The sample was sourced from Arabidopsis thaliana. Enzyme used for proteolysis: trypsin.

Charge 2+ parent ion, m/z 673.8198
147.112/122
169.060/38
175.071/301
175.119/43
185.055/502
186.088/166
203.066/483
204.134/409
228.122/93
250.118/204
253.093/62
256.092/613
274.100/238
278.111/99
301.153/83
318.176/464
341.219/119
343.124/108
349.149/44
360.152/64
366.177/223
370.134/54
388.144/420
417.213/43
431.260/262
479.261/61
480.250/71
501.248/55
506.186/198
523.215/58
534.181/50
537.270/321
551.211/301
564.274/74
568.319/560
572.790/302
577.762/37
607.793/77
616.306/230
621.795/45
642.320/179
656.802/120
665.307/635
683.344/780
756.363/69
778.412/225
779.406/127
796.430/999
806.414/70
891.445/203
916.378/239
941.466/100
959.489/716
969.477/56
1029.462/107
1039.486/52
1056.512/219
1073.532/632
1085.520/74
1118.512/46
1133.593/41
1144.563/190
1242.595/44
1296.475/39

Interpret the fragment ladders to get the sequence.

Precursor record: m/z 673.8198 | charge 2+ | neutral mass 1345.625 Da.

The y-ion series, read from the C-terminus, with a start of 19.018 (water plus a proton):
y1 147.112: +128.094 = K
y2 204.134: +57.022 = G
y3 318.176: +114.042 = N
y4 431.260: +113.084 = L/I
y5 568.319: +137.059 = H
y6 683.344: +115.025 = D
y7 796.430: +113.086 = L/I
y8 959.489: +163.059 = Y
y9 1073.532: +114.043 = N
y10 1144.563: +71.031 = A
Last y ion to whole peptide (MH+): 202.07 = perhaps A + M, or C + V, or D + S (order unknown)

Reading from the N-terminal end, the b series starts at a proton (1.007):
b2 203.066: +202.059 = perhaps A + M, or C + V, or D + S (order unknown)
b3 274.100: +71.034 = A
b4 388.144: +114.044 = N
b5 551.211: +163.067 = Y
b 916.378: +365.167 = a stretch that the mass alone does not identify
b 1029.462: +113.084 = L/I
MH+ minus water minus the last b ion: 299.16 = perhaps L/I + W (order unknown)

Reading, N- to C-terminus: <gap 202.059>ANYLDHLNGK (unresolved stretches are given as masses). Any L could be I.

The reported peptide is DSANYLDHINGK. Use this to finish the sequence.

DS weighs 202.059, for the gap of 202.059.
The whole peptide comes to 1345.626 Da, against 1345.625 measured.

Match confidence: very high, 99%
Marked peaks:
796.430 → y7
683.344 → y6
959.489 → y8
665.307 → prec-NH3 2+
1073.532 → y9
256.092 → b3-H2O
568.319 → y5
185.055 → b2-H2O
203.066 → b2
318.176 → y3
388.144 → b4
204.134 → y2
537.270 → y9 2+
572.790 → y10 2+
175.071 → a2
551.211 → b5
431.260 → y4
916.378 → b8
274.100 → b3
616.306 → y11 2+
778.412 → y7-H2O
366.177 → internal LDH
1056.512 → y9-NH3
250.118 → internal NY-CO
1144.563 → y10
186.088 → internal AN
779.406 → y7-NH3
147.112 → y1
1029.462 → b9
278.111 → internal NY
301.153 → y3-NH3
607.793 → y11-NH3 2+
564.274 → y10-NH3 2+
480.250 → y8 2+
360.152 → a4
253.093 → internal DH
479.261 → internal LDHI
523.215 → a5
370.134 → b4-H2O
534.181 → b5-NH3
349.149 → internal ANY